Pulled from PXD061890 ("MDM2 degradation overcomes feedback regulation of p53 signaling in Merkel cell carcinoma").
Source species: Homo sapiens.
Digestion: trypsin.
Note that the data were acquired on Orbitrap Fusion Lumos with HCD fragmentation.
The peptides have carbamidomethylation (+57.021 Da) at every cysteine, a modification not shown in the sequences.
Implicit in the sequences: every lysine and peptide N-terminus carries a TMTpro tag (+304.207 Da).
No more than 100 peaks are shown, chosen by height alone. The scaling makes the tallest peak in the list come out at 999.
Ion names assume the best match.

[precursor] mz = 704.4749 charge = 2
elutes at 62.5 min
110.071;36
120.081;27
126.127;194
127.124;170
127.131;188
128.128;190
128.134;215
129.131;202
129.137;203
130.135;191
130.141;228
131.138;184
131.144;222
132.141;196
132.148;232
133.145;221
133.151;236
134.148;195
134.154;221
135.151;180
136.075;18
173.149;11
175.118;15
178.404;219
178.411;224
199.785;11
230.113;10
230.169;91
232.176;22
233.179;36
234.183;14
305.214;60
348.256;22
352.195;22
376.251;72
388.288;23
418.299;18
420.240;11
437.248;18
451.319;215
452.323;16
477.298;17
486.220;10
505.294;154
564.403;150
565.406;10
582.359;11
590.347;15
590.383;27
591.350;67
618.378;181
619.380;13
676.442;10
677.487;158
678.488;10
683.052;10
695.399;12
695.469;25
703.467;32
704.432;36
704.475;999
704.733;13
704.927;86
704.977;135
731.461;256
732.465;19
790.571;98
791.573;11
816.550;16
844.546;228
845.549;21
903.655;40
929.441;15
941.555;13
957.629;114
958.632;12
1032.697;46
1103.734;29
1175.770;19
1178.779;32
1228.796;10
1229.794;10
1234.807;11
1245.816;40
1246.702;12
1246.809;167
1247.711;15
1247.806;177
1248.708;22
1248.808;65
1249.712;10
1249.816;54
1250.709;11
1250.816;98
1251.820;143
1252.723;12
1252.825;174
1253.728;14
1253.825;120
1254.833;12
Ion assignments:
| m/z | ion |
|---|---|
| 451.319 | y1 +K |
| 564.403 | y2 +L |
| 677.487 | y3 +L |
| 790.571 | y4 +I |
| 903.655 | y5 +L |
| 1032.697 | y6 +E |
| 376.251 | b1 +A |
| 505.294 | b2 +E |
| 618.378 | b3 +L |
| 731.461 | b4 +I |
| 844.546 | b5 +L |
| 957.629 | b6 +L |
| 348.256 | a1 |
| 477.298 | a2 |
| 590.383 | a3 |
| 703.467 | a4 |
| 816.550 | a5 |
| 695.469 | parent-H2O(2+) |
| 704.475 | parent(2+) |
| 305.214 | cleaved tag |
| 126.127 | reporter |
| 127.124 | reporter |
| 127.131 | reporter |
| 128.128 | reporter |
| 128.134 | reporter |
| 129.131 | reporter |
| 129.137 | reporter |
| 130.135 | reporter |
| 130.141 | reporter |
| 131.138 | reporter |
| 131.144 | reporter |
| 132.141 | reporter |
| 132.148 | reporter |
| 133.145 | reporter |
| 133.151 | reporter |
| 134.148 | reporter |
| 134.154 | reporter |
| 135.151 | reporter |
| 452.323 | y1 isotope |
| 565.406 | y2 isotope |
| 619.380 | b3 isotope |
| 678.488 | y3 isotope |
| 704.977 | parent(2+) isotope |
| 732.465 | b4 isotope |
| 791.573 | y4 isotope |
| 845.549 | b5 isotope |
| 958.632 | b6 isotope |
Peptide candidates:
1) AELILLK - very weak
2) AELLLLK - very weak
3) AEIILLK - very weak
4) AEILLLK - very weak
Leucine and isoleucine cannot be told apart here.